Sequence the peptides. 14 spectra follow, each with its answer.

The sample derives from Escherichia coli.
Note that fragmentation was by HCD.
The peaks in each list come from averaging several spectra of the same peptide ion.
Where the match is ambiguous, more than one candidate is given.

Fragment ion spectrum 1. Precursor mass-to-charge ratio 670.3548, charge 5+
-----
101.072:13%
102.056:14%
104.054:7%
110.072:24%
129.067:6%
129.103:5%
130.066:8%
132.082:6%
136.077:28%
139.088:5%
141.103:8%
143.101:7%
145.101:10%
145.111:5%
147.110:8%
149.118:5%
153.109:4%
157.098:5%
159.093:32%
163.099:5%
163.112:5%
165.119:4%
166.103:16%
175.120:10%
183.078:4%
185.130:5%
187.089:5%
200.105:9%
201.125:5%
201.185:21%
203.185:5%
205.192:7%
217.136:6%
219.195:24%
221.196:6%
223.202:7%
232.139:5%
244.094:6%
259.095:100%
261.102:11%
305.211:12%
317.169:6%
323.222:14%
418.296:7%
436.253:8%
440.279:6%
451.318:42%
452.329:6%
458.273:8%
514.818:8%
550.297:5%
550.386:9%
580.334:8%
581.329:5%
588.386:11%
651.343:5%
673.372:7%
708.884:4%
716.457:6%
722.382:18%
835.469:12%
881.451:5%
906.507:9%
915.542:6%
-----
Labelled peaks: 451.318 (y1), 588.386 (y2), 915.542 (y5), 458.273 (y5(2+)), 514.818 (y6(2+)), 580.334 (y7(2+)), 673.372 (y8(2+)), 708.884 (y9(2+)), 436.253 (b1), 550.297 (b2), 651.343 (b3), 722.382 (b4), 835.469 (b5), 906.507 (b6), 244.094 (internal-EGG), 101.072 (immonium Q), 102.056 (immonium E), 104.054 (immonium M), 110.072 (immonium H), 159.093 (immonium W), 305.211 (tag ion), 452.329 (y1 isotope)
Peptide candidates: {"[iTRAQ8plex]-MNTALAQQIANEGGVEAWMIAQQHK[iTRAQ8plex]": "99%"}
Backbone bonds with an ion: 13 of 24

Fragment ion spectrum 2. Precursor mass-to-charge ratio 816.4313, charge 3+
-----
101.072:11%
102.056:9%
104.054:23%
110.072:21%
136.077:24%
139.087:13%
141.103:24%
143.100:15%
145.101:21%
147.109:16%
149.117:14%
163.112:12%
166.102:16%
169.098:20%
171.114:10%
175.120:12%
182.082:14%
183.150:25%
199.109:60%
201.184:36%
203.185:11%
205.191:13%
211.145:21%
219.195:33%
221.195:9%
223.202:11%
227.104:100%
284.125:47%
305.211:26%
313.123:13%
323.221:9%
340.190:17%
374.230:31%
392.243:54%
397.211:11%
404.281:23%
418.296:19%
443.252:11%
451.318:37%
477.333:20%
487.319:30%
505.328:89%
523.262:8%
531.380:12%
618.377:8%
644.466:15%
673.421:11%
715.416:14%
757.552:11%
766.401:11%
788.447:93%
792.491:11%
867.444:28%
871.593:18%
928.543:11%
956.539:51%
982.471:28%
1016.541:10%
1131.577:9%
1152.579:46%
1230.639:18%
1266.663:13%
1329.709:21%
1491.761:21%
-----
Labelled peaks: 182.082 (y1), 313.123 (y2), 523.262 (y4), 340.190 (y5(2+)), 766.401 (y6), 867.444 (y7), 982.471 (y8), 1152.579 (y10), 1491.761 (y13), 392.243 (b1), 505.328 (b2), 673.421 (b4), 788.447 (b5), 956.539 (b7), 487.319 (b2-H2O), 477.333 (a2), 928.543 (a7), 284.125 (internal-PAD), 397.211 (internal-IPAD), 102.056 (immonium E), 104.054 (immonium M), 136.077 (immonium Y), 305.211 (tag ion)
Peptide candidates: {"[iTRAQ8plex]-SIPADPAPELGLDTSRPIMY": "99%"}
Backbone bonds with an ion: 13 of 19

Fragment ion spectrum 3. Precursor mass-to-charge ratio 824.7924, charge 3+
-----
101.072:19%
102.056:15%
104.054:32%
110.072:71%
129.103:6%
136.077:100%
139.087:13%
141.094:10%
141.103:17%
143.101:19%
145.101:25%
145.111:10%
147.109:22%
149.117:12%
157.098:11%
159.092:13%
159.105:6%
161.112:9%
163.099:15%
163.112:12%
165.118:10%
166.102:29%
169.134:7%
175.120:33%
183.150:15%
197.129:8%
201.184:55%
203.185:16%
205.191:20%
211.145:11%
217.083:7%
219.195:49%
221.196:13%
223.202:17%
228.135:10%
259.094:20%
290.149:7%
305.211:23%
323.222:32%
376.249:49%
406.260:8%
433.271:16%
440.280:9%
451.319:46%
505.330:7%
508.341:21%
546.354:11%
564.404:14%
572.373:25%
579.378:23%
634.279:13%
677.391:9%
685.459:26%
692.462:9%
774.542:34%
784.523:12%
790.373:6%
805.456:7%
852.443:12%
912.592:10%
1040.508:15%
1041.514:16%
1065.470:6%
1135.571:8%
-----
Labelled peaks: 451.319 (y1), 564.404 (y2), 774.542 (y4), 433.271 (b1), 546.354 (b2), 677.391 (b3), 805.456 (b4), 1135.571 (b7), 101.072 (immonium Q), 102.056 (immonium E), 104.054 (immonium M), 136.077 (immonium Y), 305.211 (tag ion)
Peptide candidates: {"[iTRAQ8plex]-QLMQESNYTDALPLLK[iTRAQ8plex]": "99%"}
Backbone bonds with an ion: 8 of 15

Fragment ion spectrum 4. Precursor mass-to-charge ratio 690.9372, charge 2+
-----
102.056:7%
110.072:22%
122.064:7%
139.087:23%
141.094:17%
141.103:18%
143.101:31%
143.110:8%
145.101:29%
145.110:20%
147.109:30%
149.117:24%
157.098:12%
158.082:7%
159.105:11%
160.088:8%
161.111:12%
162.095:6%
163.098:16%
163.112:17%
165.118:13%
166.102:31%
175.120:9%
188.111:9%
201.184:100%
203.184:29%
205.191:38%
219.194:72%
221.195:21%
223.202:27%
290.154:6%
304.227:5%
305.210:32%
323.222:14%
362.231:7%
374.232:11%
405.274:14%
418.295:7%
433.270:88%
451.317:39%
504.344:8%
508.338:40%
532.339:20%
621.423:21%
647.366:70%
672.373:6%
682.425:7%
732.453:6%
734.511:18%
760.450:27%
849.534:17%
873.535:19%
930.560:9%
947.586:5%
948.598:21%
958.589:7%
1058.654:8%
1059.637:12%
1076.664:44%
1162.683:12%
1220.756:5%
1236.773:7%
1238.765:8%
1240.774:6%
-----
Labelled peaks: 451.317 (y1), 508.338 (y2), 621.423 (y3), 734.511 (y4), 849.534 (y5), 948.598 (y6), 433.270 (b1), 532.339 (b2), 647.366 (b3), 760.450 (b4), 873.535 (b5), 930.560 (b6), 405.274 (a1), 504.344 (a2), 732.453 (a4), 682.425 (precursor-NH3(2+)), 305.210 (tag ion)
Peptide candidates: {"[iTRAQ8plex]-QVDILGK[iTRAQ8plex]": "99%"}
Backbone bonds with an ion: 6 of 6

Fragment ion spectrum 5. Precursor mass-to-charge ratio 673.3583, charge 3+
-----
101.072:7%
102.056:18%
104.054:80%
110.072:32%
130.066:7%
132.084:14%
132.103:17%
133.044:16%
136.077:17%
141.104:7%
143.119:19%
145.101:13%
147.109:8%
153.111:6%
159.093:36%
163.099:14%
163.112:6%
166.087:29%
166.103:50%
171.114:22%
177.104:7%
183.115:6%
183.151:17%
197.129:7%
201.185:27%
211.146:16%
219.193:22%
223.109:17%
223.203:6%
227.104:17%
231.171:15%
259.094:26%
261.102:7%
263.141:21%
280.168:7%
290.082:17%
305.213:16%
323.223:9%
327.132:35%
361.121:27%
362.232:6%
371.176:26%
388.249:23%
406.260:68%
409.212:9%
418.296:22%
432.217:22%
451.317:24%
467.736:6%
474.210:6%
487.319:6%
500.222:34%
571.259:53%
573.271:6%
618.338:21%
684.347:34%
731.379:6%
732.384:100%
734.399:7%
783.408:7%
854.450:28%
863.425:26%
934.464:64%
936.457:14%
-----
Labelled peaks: 132.103 (y1), 231.171 (y2), 406.260 (b1), 618.338 (b3), 732.384 (b4), 863.425 (b5), 934.464 (b6), 327.132 (internal-PDN), 361.121 (internal-DNM), 371.176 (internal-PLC[Carbamidomethyl]), 474.210 (internal-LC[Carbamidomethyl]EA), 500.222 (internal-PLC[Carbamidomethyl]E), 571.259 (internal-PLC[Carbamidomethyl]EA), 684.347 (internal-PLC[Carbamidomethyl]EAI), 102.056 (immonium E), 104.054 (immonium M), 133.044 (immonium C(cam)), 305.213 (tag ion)
Peptide candidates: {"[iTRAQ8plex]-TPDNMAPLC[Carbamidomethyl]EAIVAVL": "90%"}
Backbone bonds with an ion: 7 of 15

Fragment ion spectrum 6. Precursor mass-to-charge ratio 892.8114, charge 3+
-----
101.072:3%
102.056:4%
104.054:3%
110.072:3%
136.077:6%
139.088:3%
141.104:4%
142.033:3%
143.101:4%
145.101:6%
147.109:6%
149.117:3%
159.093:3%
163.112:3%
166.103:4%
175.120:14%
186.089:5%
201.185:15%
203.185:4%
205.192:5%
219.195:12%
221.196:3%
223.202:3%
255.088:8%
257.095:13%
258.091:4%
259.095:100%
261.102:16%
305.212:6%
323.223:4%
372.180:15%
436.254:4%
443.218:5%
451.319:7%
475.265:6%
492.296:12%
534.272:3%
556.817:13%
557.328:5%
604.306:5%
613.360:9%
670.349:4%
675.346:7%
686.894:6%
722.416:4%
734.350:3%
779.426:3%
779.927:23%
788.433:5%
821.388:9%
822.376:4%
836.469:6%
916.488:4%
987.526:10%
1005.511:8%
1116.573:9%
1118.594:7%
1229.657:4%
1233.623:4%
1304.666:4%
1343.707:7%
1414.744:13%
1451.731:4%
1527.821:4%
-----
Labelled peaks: 175.120 (y1), 534.272 (y4), 734.350 (y6), 821.388 (y7), 1005.511 (y9), 1118.594 (y10), 1233.623 (y11), 1304.666 (y12), 1451.731 (y13), 436.254 (b1), 492.296 (b3(2+)), 556.817 (b4(2+)), 613.360 (b5(2+)), 686.894 (b6(2+)), 722.416 (b7(2+)), 779.927 (b8(2+)), 836.469 (b9(2+)), 102.056 (immonium E), 104.054 (immonium M), 305.212 (tag ion), 557.328 (b4(2+) isotope)
Peptide candidates: {"[iTRAQ8plex]-MK[iTRAQ8plex]DELFADLLASAEEMVR": "99%"}
Backbone bonds with an ion: 12 of 17

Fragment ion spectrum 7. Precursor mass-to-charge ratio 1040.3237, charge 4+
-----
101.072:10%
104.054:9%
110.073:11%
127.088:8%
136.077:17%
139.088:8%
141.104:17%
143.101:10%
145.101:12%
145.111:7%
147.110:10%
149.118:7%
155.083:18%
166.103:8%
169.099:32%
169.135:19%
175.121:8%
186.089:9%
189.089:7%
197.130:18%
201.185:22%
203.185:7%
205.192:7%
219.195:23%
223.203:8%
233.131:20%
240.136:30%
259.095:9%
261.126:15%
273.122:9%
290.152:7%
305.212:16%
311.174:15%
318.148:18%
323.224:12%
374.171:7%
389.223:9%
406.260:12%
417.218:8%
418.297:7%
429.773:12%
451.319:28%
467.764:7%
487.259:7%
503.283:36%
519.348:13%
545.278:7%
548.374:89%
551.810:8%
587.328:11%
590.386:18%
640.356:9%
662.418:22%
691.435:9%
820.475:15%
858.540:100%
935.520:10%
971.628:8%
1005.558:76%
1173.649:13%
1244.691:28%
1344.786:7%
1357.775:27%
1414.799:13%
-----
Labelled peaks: 451.319 (y1), 548.374 (y2), 662.418 (y3), 858.540 (y5), 429.773 (y5(2+)), 971.628 (y6), 1344.786 (y10), 406.260 (b1), 519.348 (b2), 590.386 (b3), 691.435 (b4), 820.475 (b5), 1005.558 (b7), 1173.649 (b9), 1244.691 (b10), 1357.775 (b11), 1414.799 (b12), 127.088 (internal-GP-CO), 141.104 (internal-AP-CO), 155.083 (internal-GP), 169.099 (internal-AP), 169.135 (internal-PV-CO), 186.089 (internal-NA), 189.089 (internal-TS), 197.130 (internal-PV), 233.131 (internal-PY-CO), 240.136 (internal-APA), 261.126 (internal-PY), 273.122 (internal-SGQ), 311.174 (internal-PVN), 318.148 (internal-GPY), 374.171 (internal-TSGQ), 417.218 (internal-GPYV), 545.278 (internal-PYVQG), 101.072 (immonium Q), 104.054 (immonium M), 136.077 (immonium Y), 305.212 (tag ion)
Peptide candidates: {"[iTRAQ8plex]-TIATENAPAAIGPYVQGVDLGNMIITSGQIPVNPK[iTRAQ8plex]": "90%"}
Backbone bonds with an ion: 16 of 34

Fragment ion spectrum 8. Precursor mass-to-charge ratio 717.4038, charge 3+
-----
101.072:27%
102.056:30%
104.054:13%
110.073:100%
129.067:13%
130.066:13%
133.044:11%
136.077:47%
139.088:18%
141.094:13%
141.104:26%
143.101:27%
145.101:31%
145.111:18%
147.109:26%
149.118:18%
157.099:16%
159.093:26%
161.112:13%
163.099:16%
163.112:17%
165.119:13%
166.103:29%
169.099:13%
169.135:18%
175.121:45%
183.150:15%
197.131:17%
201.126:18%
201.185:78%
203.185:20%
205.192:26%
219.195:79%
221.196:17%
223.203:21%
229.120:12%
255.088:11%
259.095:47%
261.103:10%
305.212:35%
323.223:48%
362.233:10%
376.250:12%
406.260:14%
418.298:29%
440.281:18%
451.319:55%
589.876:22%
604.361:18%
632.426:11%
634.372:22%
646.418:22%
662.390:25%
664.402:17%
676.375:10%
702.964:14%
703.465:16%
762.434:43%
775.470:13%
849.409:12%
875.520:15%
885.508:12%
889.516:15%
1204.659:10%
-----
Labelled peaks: 175.121 (y1), 662.390 (y6), 775.470 (y7), 889.516 (y8), 1204.659 (y11), 406.260 (b1), 634.372 (b3), 762.434 (b4), 875.520 (b5), 101.072 (immonium Q), 102.056 (immonium E), 305.212 (tag ion)
Peptide candidates: {"[iTRAQ8plex]-TVEQIASDLNLSVTTVR": "90%"}
Backbone bonds with an ion: 9 of 16

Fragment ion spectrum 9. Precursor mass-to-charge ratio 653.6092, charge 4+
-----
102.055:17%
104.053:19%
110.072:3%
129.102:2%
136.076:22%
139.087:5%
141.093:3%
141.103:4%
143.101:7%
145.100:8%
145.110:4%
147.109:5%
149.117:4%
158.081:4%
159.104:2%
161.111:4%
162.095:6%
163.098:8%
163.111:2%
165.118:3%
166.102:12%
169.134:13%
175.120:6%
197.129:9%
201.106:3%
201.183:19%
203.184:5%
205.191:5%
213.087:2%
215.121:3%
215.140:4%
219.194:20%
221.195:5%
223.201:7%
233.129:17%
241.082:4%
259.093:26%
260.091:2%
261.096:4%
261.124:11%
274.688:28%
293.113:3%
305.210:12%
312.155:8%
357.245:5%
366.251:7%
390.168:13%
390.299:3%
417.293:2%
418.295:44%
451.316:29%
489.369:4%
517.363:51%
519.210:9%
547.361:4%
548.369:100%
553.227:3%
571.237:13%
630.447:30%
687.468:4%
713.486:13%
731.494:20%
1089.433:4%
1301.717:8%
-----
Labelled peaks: 451.316 (y1), 548.369 (y2), 274.688 (y2(2+)), 418.295 (b1), 517.363 (b2), 630.447 (b3), 731.494 (b4), 1301.717 (b10), 713.486 (b4-H2O), 390.299 (a1), 489.369 (a2), 169.134 (internal-PV-CO), 197.129 (internal-PV), 213.087 (internal-DP), 215.140 (internal-IT), 233.129 (internal-PY-CO), 241.082 (internal-EE-H2O), 259.093 (internal-EE), 260.091 (internal-DGS), 261.124 (internal-PY), 293.113 (internal-YE), 312.155 (internal-PVD), 390.168 (internal-PYE), 519.210 (internal-PYEE), 571.237 (internal-PVDGSD), 102.055 (immonium E), 104.053 (immonium M), 136.076 (immonium Y), 305.210 (tag ion)
Peptide candidates: {"[iTRAQ8plex]-LVITPVDGSDPYEEMIPK[iTRAQ8plex]": "90%"}
Backbone bonds with an ion: 7 of 17

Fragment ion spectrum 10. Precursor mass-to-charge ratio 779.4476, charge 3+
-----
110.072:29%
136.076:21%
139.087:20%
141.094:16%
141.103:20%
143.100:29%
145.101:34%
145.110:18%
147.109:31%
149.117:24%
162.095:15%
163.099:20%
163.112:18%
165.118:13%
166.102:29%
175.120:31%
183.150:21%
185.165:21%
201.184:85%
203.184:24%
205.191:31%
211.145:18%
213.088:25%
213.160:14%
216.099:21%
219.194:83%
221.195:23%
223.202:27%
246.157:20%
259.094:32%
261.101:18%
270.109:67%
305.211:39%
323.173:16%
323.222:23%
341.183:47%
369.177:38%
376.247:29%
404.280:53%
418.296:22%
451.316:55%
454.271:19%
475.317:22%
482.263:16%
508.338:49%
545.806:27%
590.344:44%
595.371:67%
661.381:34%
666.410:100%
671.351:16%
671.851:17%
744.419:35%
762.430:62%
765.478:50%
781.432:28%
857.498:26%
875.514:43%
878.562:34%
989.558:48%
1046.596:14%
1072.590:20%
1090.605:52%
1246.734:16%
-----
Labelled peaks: 451.316 (y1), 508.338 (y2), 595.371 (y3), 666.410 (y4), 765.478 (y5), 878.562 (y6), 1246.734 (y10), 404.280 (b1), 475.317 (b2), 590.344 (b3), 661.381 (b4), 762.430 (b5), 875.514 (b6), 989.558 (b7), 1090.605 (b8), 246.157 (y2-NH3(2+)), 744.419 (b5-H2O), 857.498 (b6-H2O), 1072.590 (b8-H2O), 185.165 (internal-VL-CO), 213.088 (internal-PN[Deamidated]), 213.160 (internal-VL), 216.099 (internal-NT), 270.109 (internal-PN[Deamidated]G), 369.177 (internal-PN[Deamidated]GV), 482.263 (internal-PN[Deamidated]GVL), 305.211 (tag ion)
Peptide candidates: {"[iTRAQ8plex]-VADATINTPN[Deamidated]GVLVASGK[iTRAQ8plex]": "99%"}
Backbone bonds with an ion: 14 of 17

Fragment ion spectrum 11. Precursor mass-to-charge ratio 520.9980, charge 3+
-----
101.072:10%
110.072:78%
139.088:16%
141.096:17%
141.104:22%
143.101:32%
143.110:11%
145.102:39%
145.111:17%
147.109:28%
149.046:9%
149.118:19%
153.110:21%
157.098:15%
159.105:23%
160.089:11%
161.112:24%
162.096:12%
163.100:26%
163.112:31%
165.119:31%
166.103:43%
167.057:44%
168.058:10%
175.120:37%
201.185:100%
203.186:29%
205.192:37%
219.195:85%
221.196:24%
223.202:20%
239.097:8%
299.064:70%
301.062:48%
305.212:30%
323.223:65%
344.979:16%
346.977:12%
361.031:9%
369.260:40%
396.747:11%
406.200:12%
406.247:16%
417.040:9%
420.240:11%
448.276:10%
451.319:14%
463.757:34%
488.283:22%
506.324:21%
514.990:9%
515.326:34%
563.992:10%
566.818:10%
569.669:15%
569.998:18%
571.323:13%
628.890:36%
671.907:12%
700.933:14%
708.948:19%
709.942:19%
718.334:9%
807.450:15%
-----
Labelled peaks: 175.120 (y1), 571.323 (y5), 369.260 (b1(2+)), 807.450 (y7-NH3), 514.990 (precursor-H2O(3+)), 515.326 (precursor-NH3(3+)), 305.212 (tag ion)
Peptide candidates: {"[iTRAQ8plex]-K[iTRAQ8plex]PRPTTPR": "90%"}
Backbone bonds with an ion: 3 of 7

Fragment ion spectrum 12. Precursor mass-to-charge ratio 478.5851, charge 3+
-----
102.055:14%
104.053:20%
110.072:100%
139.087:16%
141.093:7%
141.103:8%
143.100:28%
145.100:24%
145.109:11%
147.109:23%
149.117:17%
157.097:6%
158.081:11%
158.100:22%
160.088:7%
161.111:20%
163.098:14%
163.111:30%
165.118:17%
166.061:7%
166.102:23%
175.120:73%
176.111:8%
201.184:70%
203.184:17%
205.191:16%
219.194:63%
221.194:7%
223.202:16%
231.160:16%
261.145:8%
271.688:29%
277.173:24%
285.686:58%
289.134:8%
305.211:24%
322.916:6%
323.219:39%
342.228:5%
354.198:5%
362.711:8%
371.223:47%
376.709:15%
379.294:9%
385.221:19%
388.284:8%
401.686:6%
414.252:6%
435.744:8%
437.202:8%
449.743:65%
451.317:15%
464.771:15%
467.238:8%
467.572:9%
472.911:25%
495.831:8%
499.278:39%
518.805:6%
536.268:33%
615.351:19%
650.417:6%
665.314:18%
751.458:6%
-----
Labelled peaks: 175.120 (y1), 437.202 (y3), 536.268 (y4), 665.314 (y5), 401.686 (y6(2+)), 231.160 (b1(2+)), 385.221 (b4(2+)), 449.743 (b5(2+)), 499.278 (b6(2+)), 289.134 (y2-NH3), 615.351 (b3-NH3), 376.709 (b4-NH3(2+)), 472.911 (precursor-NH3(3+)), 102.055 (immonium E), 104.053 (immonium M), 110.072 (immonium H), 305.211 (tag ion)
Peptide candidates: {"[iTRAQ8plex]-RGNHEVMMR": "99%"}
Backbone bonds with an ion: 6 of 8

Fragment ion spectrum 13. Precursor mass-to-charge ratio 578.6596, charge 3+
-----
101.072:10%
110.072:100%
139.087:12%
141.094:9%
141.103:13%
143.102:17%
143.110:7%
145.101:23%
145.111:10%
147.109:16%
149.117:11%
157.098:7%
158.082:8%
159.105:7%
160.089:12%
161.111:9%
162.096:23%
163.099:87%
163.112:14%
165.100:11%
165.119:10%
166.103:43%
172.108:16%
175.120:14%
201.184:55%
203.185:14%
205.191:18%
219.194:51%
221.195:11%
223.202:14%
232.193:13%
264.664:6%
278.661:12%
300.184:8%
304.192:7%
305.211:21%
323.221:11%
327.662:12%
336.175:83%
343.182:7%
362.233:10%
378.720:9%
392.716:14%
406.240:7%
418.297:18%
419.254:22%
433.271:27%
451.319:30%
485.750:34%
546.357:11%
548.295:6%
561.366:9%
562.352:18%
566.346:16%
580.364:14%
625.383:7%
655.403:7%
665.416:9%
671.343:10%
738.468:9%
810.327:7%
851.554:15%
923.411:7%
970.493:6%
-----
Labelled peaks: 451.319 (y1), 566.346 (y2), 665.416 (y3), 419.254 (b1), 278.661 (b2(2+)), 671.343 (b3), 336.175 (b3(2+)), 392.716 (b4(2+)), 970.493 (b6), 485.750 (b6(2+)), 327.662 (b3-NH3(2+)), 110.072 (immonium H), 305.211 (tag ion)
Peptide candidates: {"[iTRAQ8plex]-NHDIADVVDK[iTRAQ8plex]": "99%"}
Backbone bonds with an ion: 8 of 9

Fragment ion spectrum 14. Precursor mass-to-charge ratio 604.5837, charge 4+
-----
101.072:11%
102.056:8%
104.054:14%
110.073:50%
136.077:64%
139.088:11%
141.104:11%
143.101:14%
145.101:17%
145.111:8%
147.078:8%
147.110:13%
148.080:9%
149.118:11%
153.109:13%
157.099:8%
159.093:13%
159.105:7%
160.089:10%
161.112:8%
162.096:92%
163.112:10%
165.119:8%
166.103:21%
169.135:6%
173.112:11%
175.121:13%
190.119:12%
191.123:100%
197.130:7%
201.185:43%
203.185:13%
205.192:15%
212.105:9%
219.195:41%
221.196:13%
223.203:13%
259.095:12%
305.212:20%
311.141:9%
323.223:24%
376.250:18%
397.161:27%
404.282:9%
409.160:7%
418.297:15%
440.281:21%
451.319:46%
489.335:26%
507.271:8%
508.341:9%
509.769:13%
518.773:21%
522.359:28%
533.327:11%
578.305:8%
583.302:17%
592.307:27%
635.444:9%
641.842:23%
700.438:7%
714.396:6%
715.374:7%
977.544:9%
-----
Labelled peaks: 451.319 (y1), 522.359 (y2), 635.444 (y3), 518.773 (b8(2+)), 592.307 (b9(2+)), 641.842 (b10(2+)), 715.374 (b11(2+)), 509.769 (b8-H2O(2+)), 583.302 (b9-H2O(2+)), 136.077 (immonium Y), 305.212 (tag ion)
Peptide candidates: {"[iTRAQ8plex]-RADGSGTSFVFTSYLAK[iTRAQ8plex]": "90%"}
Backbone bonds with an ion: 7 of 16